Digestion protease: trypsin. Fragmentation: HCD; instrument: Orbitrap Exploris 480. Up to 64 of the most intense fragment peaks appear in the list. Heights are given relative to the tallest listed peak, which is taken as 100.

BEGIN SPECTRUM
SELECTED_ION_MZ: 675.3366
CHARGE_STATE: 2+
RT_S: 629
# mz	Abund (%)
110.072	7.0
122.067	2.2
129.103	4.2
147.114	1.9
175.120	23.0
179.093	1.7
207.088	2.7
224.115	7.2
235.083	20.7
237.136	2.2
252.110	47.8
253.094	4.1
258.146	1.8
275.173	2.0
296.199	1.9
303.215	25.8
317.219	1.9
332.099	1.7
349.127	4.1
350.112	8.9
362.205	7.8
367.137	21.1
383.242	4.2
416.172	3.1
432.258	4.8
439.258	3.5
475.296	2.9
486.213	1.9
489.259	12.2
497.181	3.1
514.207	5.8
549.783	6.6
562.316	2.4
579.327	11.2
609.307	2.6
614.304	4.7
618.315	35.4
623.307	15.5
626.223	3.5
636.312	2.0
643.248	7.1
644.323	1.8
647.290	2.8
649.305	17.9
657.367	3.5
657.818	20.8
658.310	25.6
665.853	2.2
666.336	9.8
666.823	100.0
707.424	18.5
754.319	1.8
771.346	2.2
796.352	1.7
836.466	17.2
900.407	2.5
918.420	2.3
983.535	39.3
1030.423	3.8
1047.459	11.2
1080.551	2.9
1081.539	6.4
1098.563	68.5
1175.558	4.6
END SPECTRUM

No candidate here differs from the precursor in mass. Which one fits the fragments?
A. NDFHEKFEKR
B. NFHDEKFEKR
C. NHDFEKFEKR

The peptide is NHDFEKFEKR (C).

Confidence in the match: secure
Interpreted peaks: y1 175.12, y2 303.22, y3 432.26, y4 579.33, y5 707.42, y6 836.47, y7 983.54, y8 1098.56, y8(2+) 549.78, y9(2+) 618.32, b2 252.11, b3 367.14, b4 514.21, b5 643.25, b6 771.35, b7 918.42, b8 1047.46, b9 1175.56, y8-18 1080.55, y8-17 1081.54, y9-18(2+) 609.31, b2-17 235.08, b3-18 349.13, b3-17 350.11, b4-17 497.18, b5-17 626.22, b6-17 754.32, b7-18 900.41, b8-17 1030.42, a2 224.12, a4 486.21, parent-18(2+) 666.34, parent-17(2+) 666.82, int. HD 253.09, int. EK 258.15, imm H 110.07